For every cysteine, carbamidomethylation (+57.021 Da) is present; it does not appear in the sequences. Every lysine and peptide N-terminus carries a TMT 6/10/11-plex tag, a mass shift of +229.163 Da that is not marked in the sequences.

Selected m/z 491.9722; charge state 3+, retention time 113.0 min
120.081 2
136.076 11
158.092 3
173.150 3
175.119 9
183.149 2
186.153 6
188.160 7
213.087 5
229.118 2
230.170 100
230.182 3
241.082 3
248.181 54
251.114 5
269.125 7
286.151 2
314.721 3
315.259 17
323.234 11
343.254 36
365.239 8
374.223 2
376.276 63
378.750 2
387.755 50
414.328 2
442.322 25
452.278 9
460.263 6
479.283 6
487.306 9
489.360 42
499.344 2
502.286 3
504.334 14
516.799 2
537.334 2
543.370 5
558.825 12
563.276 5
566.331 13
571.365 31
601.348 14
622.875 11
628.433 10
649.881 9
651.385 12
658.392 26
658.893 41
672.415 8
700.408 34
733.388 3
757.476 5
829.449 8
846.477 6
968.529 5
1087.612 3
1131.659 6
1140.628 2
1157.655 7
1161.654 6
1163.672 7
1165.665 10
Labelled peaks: 376.28 = y(1); 489.36 = y(2); 323.23 = y(3)^2; 387.76 = y(4)^2; 452.28 = y(5)^2; 516.80 = y(6)^2; 1131.66 = y(7); 566.33 = y(7)^2; 343.25 = b(1); 442.32 = b(2); 571.37 = b(3); 700.41 = b(4); 829.45 = b(5); 628.43 = y(3)-NH3; 314.72 = y(3)-NH3^2; 757.48 = y(4)-NH3; 378.75 = y(4)-H2O^2; 968.53 = b(6)-NH3; 315.26 = a(1); 414.33 = a(2); 543.37 = a(3); 672.42 = a(4); 229.12 = internal-VE; 286.15 = internal-ER; 230.17 = whole tag
Proposed peptides:
#1 IVEEERLK - 99%
Mods: only the fixed ones | Formula: C60[13C]8H118N14[15N]2O19 | Precursor error: -1.4 ppm | Bonds covered: 7 of 7 | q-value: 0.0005 | Observed mass: 1472.895 Da | Stretches of unproven order: none

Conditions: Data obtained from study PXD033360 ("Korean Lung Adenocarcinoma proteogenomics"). Sample from Homo sapiens. Recorded for this sample: material: lung tissue; clinical group: never-smoker lung adenocarcinoma without EGFR or ALK alteration; extract: tryptic peptides, high-pH reversed-phase fraction, global proteome; fraction: 10. The digestion used trypsin. Note that the data were acquired on Q Exactive with HCD fragmentation.